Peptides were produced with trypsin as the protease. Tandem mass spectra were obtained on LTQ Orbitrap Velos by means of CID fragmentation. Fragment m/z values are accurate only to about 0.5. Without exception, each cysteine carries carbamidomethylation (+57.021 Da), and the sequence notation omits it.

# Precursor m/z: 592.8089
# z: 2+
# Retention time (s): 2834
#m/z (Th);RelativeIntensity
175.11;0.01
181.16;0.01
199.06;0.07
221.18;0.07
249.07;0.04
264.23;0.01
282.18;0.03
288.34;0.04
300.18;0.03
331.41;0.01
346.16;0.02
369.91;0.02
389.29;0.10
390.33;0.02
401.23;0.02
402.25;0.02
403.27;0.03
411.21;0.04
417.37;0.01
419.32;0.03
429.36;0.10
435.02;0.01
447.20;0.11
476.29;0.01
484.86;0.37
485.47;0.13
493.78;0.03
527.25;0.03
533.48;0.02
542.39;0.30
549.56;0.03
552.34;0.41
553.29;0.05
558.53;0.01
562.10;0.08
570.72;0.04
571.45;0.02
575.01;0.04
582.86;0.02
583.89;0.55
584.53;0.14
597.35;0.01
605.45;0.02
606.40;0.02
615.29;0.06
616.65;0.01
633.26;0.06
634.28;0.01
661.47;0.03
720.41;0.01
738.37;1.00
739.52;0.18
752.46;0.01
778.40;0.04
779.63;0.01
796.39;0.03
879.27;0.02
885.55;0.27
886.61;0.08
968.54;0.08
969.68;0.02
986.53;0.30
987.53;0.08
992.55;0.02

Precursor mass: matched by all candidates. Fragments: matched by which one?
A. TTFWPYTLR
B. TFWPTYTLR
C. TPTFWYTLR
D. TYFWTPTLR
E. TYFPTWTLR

TPTFWYTLR, listed as C.

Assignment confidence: secure
Ion assignments:
m/z 288.34: y(2)
m/z 389.29: y(3)
m/z 552.34: y(4)
m/z 738.37: y(5)
m/z 885.55: y(6)
m/z 986.53: y(7)
m/z 493.78: y(7)++
m/z 542.39: y(8)++
m/z 199.06: b(2)
m/z 300.18: b(3)
m/z 447.20: b(4)
m/z 633.26: b(5)
m/z 796.39: b(6)
m/z 968.54: y(7)-H2O
m/z 484.86: y(7)-H2O++
m/z 282.18: b(3)-H2O
m/z 429.36: b(4)-H2O
m/z 615.29: b(5)-H2O
m/z 778.40: b(6)-H2O
m/z 419.32: a(4)
m/z 583.89: parent-H2O++
m/z 390.33: y(3) isotope
m/z 553.29: y(4) isotope
m/z 634.28: b(5) isotope
m/z 739.52: y(5) isotope
m/z 886.61: y(6) isotope
m/z 969.68: y(7)-H2O isotope
m/z 987.53: y(7) isotope